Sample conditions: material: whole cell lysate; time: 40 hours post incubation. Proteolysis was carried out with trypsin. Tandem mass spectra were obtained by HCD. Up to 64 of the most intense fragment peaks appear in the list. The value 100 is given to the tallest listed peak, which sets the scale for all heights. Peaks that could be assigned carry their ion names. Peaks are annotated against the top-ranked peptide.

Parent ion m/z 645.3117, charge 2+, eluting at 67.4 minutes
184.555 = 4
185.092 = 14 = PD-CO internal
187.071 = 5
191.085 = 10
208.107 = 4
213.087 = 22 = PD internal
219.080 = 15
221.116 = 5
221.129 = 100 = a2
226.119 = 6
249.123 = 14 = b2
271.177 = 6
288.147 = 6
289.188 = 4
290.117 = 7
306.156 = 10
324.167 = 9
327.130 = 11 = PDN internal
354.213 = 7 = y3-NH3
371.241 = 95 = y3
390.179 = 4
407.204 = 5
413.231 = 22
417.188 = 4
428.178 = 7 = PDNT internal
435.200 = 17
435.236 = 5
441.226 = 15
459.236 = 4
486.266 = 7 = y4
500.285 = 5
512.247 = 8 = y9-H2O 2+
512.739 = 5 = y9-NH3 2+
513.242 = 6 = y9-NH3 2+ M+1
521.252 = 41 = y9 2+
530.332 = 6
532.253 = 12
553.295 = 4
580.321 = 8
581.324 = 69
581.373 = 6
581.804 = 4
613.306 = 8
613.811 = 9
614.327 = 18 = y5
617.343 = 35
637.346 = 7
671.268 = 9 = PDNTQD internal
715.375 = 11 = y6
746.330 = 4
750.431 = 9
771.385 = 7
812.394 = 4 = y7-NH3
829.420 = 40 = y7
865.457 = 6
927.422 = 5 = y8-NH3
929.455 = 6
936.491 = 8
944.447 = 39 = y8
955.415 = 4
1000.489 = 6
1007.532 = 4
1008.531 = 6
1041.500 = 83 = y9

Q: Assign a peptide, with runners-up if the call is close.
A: TFPDNTQDPVR
Confidence: 99%
Could also be: none

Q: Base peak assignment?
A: The signal at m/z 221.129 is annotated a2: the first 2 residues (TF), charge 1+, minus CO.